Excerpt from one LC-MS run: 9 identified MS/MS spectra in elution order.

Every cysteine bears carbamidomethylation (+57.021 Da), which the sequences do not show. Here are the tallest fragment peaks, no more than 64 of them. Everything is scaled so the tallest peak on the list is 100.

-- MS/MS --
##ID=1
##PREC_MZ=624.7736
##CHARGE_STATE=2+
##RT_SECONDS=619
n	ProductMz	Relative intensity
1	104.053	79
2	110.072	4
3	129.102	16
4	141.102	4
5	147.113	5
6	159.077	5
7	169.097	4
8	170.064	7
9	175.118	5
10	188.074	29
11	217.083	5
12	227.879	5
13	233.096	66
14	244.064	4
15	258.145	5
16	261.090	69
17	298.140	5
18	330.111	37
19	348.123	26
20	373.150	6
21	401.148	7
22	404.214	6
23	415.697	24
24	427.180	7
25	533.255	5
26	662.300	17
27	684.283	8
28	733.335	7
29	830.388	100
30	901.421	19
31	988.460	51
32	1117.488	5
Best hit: MESAPAEEQEK
Est. probability: 99%
Other candidates: -
Share of listed intensity explained: 91%
Observed mass: 1247.533 Da
Order not shown by the fragments: Q9-E10
Marked peaks: 104.053 imm. M | 129.102 y1-H2O | 141.102 internal AP-CO | 147.113 y1 | 159.077 internal SA | 169.097 internal AP | 217.083 internal ES | 233.096 a2 | 258.145 y2-H2O | 261.090 b2 | 298.140 internal PAE | 330.111 b3-H2O | 348.123 b3 | 401.148 b4-H2O | 404.214 y3 | 415.697 y7++ | 427.180 internal PAEE | 533.255 y4 | 662.300 y5 | 684.283 internal PAEEQE | 733.335 y6 | 830.388 y7 | 901.421 y8 | 988.460 y9 | 1117.488 y10

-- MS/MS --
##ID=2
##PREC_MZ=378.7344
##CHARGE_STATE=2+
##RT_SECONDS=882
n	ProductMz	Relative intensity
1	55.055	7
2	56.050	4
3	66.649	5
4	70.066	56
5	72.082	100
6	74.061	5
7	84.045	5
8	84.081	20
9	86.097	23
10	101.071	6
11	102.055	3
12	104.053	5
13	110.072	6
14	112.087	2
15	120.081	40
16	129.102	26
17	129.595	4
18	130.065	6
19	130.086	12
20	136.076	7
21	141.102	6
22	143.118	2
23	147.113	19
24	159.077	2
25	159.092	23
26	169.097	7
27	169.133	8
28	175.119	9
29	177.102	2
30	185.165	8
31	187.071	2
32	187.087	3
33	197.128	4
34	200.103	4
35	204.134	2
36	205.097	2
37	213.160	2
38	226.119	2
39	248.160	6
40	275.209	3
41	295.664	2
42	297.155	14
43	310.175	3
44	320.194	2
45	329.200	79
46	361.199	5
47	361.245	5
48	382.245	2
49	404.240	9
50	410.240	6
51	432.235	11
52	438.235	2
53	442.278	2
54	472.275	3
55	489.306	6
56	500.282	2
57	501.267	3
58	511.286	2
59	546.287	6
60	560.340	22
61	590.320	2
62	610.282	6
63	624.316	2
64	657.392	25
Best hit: VPAQLTK
Est. probability: 99%
Other candidates: -
Share of listed intensity explained: 69%
Observed mass: 755.454 Da
Order not shown by the fragments: none
Marked peaks: 70.066 imm. P | 72.082 imm. V | 74.061 imm. T | 84.045 imm. Q-NH3 | 84.081 imm. K-NH3 | 86.097 imm. L/I | 101.071 imm. Q | 129.102 y1-H2O | 130.086 y1-NH3 | 141.102 internal PA-CO | 147.113 y1 | 169.097 internal PA | 169.133 a2 | 197.128 b2 | 200.103 internal AQ | 248.160 y2 | 297.155 internal PAQ | 320.194 y6-H2O++ | 329.200 y6++ | 361.245 y3 | 410.240 internal PAQL | 472.275 y4-NH3 | 489.306 y4 | 511.286 internal PAQLT | 560.340 y5 | 657.392 y6

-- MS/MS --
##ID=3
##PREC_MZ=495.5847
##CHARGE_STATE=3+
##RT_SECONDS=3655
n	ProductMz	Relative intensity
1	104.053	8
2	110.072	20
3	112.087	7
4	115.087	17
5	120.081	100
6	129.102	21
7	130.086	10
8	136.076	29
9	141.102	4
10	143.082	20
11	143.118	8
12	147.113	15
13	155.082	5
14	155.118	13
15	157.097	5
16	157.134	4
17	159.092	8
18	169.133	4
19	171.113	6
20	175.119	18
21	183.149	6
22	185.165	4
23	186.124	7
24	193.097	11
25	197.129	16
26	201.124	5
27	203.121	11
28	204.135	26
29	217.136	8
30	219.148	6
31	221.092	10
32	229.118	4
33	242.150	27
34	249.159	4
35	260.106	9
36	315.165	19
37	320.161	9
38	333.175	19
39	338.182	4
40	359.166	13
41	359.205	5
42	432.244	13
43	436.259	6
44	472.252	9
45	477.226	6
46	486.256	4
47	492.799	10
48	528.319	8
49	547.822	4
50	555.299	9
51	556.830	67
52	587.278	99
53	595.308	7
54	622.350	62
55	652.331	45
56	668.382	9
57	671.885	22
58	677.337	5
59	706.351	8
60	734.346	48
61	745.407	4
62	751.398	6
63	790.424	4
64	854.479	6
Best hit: RSDLDFVGYVEGK
Est. probability: 99%
Other candidates: -
Share of listed intensity explained: 54%
Observed mass: 1483.732 Da
Order not shown by the fragments: R1-D3
Marked peaks: 112.087 imm. R-NH3 | 120.081 imm. F | 129.102 y1-H2O | 130.086 y1-NH3 | 136.076 imm. Y | 147.113 y1 | 157.097 internal VG | 186.124 y2-H2O | 193.097 internal GY-CO | 201.124 internal DL-CO | 204.135 y2 | 221.092 internal GY | 229.118 internal DL | 315.165 y3-H2O | 320.161 internal VGY | 333.175 y3 | 359.166 b3 | 432.244 y4 | 472.252 b4 | 587.278 b5 | 595.308 y5 | 652.331 y6 | 706.351 a6 | 734.346 b6 | 751.398 y7

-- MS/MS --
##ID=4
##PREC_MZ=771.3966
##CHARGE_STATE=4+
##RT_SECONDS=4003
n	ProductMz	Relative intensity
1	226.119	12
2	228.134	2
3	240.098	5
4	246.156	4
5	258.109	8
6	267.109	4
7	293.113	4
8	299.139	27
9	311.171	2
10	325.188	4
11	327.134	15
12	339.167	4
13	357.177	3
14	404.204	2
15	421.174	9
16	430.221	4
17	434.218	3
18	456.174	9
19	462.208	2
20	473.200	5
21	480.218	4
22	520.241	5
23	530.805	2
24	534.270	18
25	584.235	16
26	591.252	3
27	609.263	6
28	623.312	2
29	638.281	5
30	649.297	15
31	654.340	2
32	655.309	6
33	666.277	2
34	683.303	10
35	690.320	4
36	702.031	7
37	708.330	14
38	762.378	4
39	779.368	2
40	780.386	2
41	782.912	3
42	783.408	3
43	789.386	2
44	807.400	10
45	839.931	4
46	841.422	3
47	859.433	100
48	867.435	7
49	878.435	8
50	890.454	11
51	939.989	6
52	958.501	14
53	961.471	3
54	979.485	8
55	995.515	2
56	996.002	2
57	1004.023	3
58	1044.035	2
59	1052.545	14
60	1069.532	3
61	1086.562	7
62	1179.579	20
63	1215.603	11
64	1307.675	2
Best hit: EHNVEVVATPQVTNSGLKPNTPFTFEAR
Est. probability: 99%
Other candidates: -
Share of listed intensity explained: 33%
Observed mass: 3081.557 Da
Order not shown by the fragments: E1-H2, N3-V4, S15-L17, P19-T21, P22-F23, T24-E26, A27-R28
Marked peaks: 246.156 y2 | 267.109 b2 | 325.188 internal PQV | 404.204 b7++ | 434.218 y7++ | 462.208 b4-H2O | 480.218 b4 | 591.252 b5-H2O | 609.263 b5 | 623.312 y5 | 654.340 y11++ | 690.320 b6-H2O | 702.031 y19+++ | 708.330 b6 | 782.912 y14++ | 783.408 y14++ isotope | 789.386 b7-H2O | 807.400 b7 | 839.931 y15++ | 867.435 y7 | 878.435 b8 | 890.454 y16++ | 939.989 y17++ | 961.471 b9-H2O | 979.485 b9 | 1004.023 y18++ | 1044.035 y19-NH3++ | 1052.545 y19++ | 1179.579 y10 | 1307.675 y11

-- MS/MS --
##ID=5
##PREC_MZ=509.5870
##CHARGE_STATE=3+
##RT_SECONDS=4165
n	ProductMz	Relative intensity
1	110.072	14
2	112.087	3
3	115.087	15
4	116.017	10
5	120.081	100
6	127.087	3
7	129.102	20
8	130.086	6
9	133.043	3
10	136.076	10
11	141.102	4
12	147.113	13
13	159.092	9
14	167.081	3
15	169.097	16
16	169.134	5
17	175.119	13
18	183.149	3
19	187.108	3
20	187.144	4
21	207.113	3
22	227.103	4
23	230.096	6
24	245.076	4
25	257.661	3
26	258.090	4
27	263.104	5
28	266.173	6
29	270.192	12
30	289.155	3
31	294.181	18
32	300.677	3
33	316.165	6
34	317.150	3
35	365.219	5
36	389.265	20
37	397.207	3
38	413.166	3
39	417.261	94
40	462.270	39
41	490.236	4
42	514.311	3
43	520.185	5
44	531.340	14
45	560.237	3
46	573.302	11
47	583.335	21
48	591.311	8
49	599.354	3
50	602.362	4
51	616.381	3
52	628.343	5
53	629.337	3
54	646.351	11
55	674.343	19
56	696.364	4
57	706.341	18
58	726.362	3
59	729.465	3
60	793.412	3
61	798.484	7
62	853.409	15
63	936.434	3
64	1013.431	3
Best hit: RLFPCFDEPAFK
Est. probability: 99%
Other candidates: -
Share of listed intensity explained: 72%
Observed mass: 1525.739 Da
Order not shown by the fragments: R1-L2
Marked peaks: 112.087 imm. R-NH3 | 120.081 imm. F | 127.087 b2-NH3++ | 129.102 y1-H2O | 130.086 y1-NH3 | 133.043 imm. C(cam) | 141.102 internal PA-CO | 147.113 y1 | 169.097 internal PA | 227.103 internal EP | 230.096 internal PC-CO | 245.076 internal DE | 257.661 b4++ | 258.090 internal PC | 263.104 internal FD | 270.192 b2 | 294.181 y2 | 316.165 internal PAF | 365.219 y3 | 389.265 a3 | 413.166 internal DEPA | 417.261 b3 | 462.270 y4 | 514.311 b4 | 520.185 internal PCFD | 573.302 y5-H2O | 591.311 y5 | 646.351 a5 | 674.343 b5 | 706.341 y6 | 853.409 y7 | 936.434 b7 | 1013.431 y8
Likely interfering peptide: KLFLNLPVADLKR, charge 3, m/z 509.65; its peaks: 175.119 y1 | 602.362 y5 | 616.381 b5 | 729.465 b6 | 798.484 y7

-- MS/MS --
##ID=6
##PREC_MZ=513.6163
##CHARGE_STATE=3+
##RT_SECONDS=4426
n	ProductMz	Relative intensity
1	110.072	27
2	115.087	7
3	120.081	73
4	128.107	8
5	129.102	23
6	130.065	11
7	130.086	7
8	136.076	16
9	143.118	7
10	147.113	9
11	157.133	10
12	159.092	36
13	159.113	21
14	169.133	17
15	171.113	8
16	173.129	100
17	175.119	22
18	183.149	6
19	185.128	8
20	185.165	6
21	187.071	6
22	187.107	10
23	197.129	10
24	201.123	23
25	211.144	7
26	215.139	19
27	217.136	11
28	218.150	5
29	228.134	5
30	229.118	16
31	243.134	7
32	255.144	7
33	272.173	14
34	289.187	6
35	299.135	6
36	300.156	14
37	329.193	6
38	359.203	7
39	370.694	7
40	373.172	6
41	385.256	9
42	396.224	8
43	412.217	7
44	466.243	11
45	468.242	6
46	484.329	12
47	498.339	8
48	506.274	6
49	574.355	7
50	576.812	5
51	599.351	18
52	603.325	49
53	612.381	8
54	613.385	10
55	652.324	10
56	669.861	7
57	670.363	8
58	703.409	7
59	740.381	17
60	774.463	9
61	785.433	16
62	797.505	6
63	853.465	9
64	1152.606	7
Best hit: TVSVGELLHPFPSR
Est. probability: 95%
Other candidates: -
Share of listed intensity explained: 52%
Observed mass: 1537.827 Da
Order not shown by the fragments: T1-V2, S3-V4, G5-L7, P12-S13
Marked peaks: 110.072 imm. H | 120.081 imm. F | 159.113 internal VS-CO | 173.129 a2 | 175.119 y1 | 187.071 internal GE | 187.107 internal VS | 201.123 b2 | 215.139 internal EL-CO | 243.134 internal EL | 300.156 internal GEL | 359.203 y3 | 370.694 y6++ | 373.172 internal SVGE | 506.274 y4 | 576.812 y10++ | 603.325 y5 | 669.861 y12++ | 670.363 y12++ isotope | 740.381 y6 | 853.465 y7 | 1152.606 y10

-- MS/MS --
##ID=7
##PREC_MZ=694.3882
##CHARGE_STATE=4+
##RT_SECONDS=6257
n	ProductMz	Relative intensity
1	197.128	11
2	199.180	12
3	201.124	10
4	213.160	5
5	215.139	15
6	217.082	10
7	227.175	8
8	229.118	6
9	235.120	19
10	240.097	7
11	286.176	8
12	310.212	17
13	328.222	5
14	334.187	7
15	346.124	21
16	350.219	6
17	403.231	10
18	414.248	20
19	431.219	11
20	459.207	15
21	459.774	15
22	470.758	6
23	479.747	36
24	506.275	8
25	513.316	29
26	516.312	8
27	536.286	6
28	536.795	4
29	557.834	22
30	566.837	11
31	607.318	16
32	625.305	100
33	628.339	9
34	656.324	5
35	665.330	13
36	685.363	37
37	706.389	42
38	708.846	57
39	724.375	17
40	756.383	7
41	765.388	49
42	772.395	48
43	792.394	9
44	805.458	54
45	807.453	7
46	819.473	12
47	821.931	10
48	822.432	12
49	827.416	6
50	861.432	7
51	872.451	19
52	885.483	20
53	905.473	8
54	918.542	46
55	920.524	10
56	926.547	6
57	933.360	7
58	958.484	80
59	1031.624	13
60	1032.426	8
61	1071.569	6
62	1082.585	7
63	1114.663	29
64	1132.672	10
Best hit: VLHEQVVLLTILSEELPHVPHSER
Est. probability: 99%
Other candidates: -
Share of listed intensity explained: 76%
Observed mass: 2773.524 Da
Order not shown by the fragments: V1-L2, E4-Q5, P20-R24
Marked peaks: 197.128 internal VP | 199.180 internal LL-CO | 201.124 internal LS | 213.160 b2 | 215.139 internal LT | 217.082 internal SE | 227.175 internal LL | 235.120 internal PH | 310.212 internal LLT-H2O | 328.222 internal LLT | 334.187 internal PHV | 346.124 internal SEE | 350.219 b3 | 403.231 b7++ | 431.219 y7++ | 459.207 internal LSEE | 459.774 b8++ | 479.747 y8++ | 516.312 b9++ | 536.286 y9++ | 557.834 b10-H2O++ | 566.837 b10++ | 607.318 b5 | 625.305 y5 | 656.324 y11-H2O++ | 665.330 y11++ | 706.389 b6 | 708.846 y12++ | 724.375 y6 | 756.383 y13-H2O++ | 765.388 y13++ | 805.458 b7 | 821.931 y14++ | 822.432 y14++ isotope | 861.432 y7 | 872.451 y15++ | 918.542 b8 | 958.484 y8 | 1031.624 b9 | 1071.569 y9 | 1114.663 b10-H2O | 1132.672 b10
Likely interfering peptide: SVVEGAGAVGLAALLSGDVPAAR, charge 3, m/z 694.05; its peaks: 286.176 b3 | 414.248 y4 | 513.316 y5 | 628.339 y6 | 685.363 y7 | 772.395 y8 | 885.483 y9 | 1082.585 b13

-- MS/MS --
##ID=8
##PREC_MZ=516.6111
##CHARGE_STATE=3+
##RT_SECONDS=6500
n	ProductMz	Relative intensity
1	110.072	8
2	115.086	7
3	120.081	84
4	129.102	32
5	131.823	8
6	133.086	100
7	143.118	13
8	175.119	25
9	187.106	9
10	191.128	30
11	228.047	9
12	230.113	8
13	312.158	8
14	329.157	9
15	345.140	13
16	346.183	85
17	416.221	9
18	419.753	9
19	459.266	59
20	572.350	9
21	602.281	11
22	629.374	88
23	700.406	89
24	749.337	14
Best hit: TQDVASFVAGLLGNR
Est. probability: 99%
Other candidates: -
Share of listed intensity explained: 67%
Observed mass: 1546.811 Da
Order not shown by the fragments: T1-Q2, V4-S6, G13-N14
Marked peaks: 120.081 imm. F | 175.119 y1 | 230.113 b2 | 329.157 y3-NH3 | 345.140 b3 | 346.183 y3 | 459.266 y4 | 572.350 y5 | 602.281 b6 | 629.374 y6 | 700.406 y7 | 749.337 b7

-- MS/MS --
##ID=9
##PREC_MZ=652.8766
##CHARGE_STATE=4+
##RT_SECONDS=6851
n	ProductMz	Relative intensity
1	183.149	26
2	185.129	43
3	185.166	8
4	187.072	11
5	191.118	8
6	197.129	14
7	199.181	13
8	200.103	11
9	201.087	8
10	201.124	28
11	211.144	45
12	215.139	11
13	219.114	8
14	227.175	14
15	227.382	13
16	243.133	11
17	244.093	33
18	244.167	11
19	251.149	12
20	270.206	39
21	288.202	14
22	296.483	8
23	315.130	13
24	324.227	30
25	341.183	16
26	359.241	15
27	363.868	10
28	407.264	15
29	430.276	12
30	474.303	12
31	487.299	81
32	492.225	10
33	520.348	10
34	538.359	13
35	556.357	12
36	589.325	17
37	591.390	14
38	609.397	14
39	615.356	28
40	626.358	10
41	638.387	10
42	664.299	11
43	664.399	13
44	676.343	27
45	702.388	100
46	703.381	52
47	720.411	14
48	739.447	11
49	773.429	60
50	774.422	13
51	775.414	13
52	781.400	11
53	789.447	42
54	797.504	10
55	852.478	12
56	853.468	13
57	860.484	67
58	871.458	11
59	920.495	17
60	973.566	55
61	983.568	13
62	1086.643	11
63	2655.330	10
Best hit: AGADAFLVRPLAPDKLLATVDSLVR
Est. probability: 90%
Other candidates: -
Share of listed intensity explained: 17%
Observed mass: 2607.477 Da
Order not shown by the fragments: A1-A3, A5-K15, T19-V20, S22-R25
Marked peaks: 200.103 b3 | 315.130 b4 | 474.303 y4 | 589.325 y5 | 789.447 y7 | 860.484 y8 | 973.566 y9 | 1086.643 y10

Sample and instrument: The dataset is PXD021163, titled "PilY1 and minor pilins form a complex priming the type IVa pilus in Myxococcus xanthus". Sampled organism(s): Myxococcus xanthus DK 1622. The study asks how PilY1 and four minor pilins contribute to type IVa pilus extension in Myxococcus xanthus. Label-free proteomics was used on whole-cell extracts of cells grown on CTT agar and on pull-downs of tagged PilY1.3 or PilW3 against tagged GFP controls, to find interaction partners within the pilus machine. The peptides come from proteins digested with trypsin. Acquired on Q Exactive.